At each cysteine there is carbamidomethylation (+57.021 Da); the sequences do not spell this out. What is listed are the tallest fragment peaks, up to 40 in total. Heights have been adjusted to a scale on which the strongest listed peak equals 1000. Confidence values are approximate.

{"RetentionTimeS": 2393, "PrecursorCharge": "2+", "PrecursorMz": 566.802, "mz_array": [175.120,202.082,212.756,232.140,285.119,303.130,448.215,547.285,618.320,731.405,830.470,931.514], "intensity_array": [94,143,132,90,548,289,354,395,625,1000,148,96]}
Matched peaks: {"y1": 175.120, "b2": 202.082, "y2": 232.140, "b3-18": 285.119, "b3": 303.130, "y4": 448.215, "y5": 547.285, "y6": 618.320, "y7": 731.405, "y8": 830.470, "y9": 931.514}
Peptide call: SNTVLAVSEGR [very strong, 99%]
PTMs: none | Elemental formula: C46H81N15O18 | Theoretical neutral mass: 1131.5884 Da | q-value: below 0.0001 | Measured neutral mass: 1131.589 Da

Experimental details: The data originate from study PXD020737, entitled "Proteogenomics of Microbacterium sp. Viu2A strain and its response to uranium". Taxon: Microbacterium sp. Sample conditions: strain: Viu2A. Protease: trypsin. Acquisition instrument: Q Exactive HF.